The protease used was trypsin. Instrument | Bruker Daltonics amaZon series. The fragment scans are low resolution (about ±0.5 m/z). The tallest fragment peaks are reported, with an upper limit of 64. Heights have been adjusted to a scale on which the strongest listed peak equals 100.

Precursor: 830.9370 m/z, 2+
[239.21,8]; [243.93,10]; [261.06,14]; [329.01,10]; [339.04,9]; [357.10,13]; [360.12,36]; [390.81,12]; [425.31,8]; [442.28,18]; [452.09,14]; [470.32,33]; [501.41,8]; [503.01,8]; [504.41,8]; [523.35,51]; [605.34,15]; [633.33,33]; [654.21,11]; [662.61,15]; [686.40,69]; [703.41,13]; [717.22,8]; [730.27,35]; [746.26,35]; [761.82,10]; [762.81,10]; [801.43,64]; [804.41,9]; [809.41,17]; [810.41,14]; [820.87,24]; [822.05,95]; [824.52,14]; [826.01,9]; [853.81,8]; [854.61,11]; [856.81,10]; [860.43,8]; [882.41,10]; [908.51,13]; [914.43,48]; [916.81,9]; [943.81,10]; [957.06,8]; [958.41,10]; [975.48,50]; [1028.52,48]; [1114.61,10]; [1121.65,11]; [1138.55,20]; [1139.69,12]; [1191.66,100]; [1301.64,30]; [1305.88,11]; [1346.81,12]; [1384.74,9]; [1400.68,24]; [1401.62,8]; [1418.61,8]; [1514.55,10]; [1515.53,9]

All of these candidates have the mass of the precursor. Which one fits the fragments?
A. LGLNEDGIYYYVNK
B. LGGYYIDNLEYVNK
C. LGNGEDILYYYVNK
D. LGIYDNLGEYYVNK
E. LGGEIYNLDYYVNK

LGGEIYNLDYYVNK, listed as E. b and y ion matches: 10 for A, 10 for B, 10 for C, 10 for D and 19 for E.

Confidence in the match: very high, 99%
Peak annotations: 261.06: y2; 357.10: b4; 360.12: y3; 442.28: a5; 470.32: b5; 523.35: y4; 605.34: a6; 633.33: b6; 686.40: y5; 717.22: y11(2+); 746.26: y12(2+); 801.43: y6; 822.05: p-H2O(2+); 860.43: b8; 914.43: y7; 958.41: b9-NH3; 975.48: b9; 1028.52: y8; 1138.55: b10; 1139.69: b10 isotope; 1191.66: y9; 1301.64: b11; 1400.68: b12; 1401.62: b12 isotope